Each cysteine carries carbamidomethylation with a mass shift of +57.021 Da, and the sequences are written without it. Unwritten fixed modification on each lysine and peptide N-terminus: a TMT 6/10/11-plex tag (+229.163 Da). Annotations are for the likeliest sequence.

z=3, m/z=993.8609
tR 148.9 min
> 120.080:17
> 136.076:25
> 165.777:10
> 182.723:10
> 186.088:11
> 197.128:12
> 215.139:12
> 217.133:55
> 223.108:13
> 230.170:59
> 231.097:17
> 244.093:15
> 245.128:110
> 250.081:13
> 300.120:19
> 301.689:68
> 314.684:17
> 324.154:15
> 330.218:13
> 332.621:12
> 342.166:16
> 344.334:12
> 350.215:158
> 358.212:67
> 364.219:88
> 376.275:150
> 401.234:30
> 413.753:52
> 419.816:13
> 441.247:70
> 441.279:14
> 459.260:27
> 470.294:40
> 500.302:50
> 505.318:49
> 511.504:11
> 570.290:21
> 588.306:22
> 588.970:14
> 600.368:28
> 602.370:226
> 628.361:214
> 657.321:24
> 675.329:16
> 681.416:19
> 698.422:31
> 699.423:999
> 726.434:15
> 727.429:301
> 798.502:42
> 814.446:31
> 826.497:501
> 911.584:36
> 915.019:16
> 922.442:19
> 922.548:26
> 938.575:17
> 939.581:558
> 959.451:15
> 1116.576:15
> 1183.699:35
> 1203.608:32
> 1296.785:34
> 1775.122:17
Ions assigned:
* 376.275 = y1
* 505.318 = y2
* 602.370 = y3
* 301.689 = y3++
* 699.423 = y4
* 350.215 = y4++
* 814.446 = y5
* 1116.576 = y8
* 1203.608 = y9
* 401.234 = b2
* 500.302 = b3
* 628.361 = b4
* 727.429 = b5
* 826.497 = b6
* 939.581 = b7
* 1183.699 = b9
* 1296.785 = b10
* 681.416 = y4-H2O
* 675.329 = y10-NH3++
* 922.548 = b7-NH3
* 600.368 = a4
* 798.502 = a6
* 911.584 = a7
* 197.128 = LT-H2O internal
* 215.139 = LT internal
* 217.133 = PF-CO internal
* 231.097 = TE internal
* 244.093 = QD internal
* 245.128 = PF internal
* 324.154 = PPE internal
* 358.212 = IPF internal
* 441.247 = NVQV internal
* 459.260 = PFLT internal
* 588.306 = PFLTE internal
* 120.080 = imm. F
* 136.076 = imm. Y
* 230.170 = tag ion
Sequences that fit:
1. GNVQVVIPFLTESYSSSQDPPEK 99%
Calculated mass: 2978.5643 Da
Mass error: -1.1 ppm
Explained intensity: 88%
Cleavages seen: 15 of 22

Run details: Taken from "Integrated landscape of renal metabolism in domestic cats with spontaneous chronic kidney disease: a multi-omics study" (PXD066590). Organism(s): Felis catus. Experimental condition: material: kidney medulla. Digest: trypsin. Instrument = Orbitrap Fusion Lumos.